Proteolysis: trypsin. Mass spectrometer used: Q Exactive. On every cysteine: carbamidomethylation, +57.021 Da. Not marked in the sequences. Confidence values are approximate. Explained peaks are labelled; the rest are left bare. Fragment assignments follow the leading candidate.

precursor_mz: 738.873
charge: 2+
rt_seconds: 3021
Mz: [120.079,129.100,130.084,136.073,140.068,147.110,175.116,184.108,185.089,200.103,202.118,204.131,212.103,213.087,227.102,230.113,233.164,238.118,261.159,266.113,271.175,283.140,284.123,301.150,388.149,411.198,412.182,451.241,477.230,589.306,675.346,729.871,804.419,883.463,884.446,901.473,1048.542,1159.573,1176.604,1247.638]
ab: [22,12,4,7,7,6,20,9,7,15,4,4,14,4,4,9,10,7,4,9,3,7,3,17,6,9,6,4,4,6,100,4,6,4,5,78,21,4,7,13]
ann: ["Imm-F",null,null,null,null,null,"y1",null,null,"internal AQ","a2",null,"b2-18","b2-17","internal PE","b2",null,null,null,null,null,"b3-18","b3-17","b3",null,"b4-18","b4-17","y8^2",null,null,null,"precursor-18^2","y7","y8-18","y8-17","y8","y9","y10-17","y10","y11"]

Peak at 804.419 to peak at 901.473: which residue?
With a residue mass of 97.053, proline (P) matches the gap of 97.054.

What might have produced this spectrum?
QTAQFPESNSLVR 99%

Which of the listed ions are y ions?
y1, y7, y8, y9, y10 and y11.

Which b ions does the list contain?
b2 and b3.

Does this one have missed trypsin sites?
No.

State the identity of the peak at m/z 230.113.
The peak at m/z 230.113 is b2: the first 2 residues (QT), charge 1+.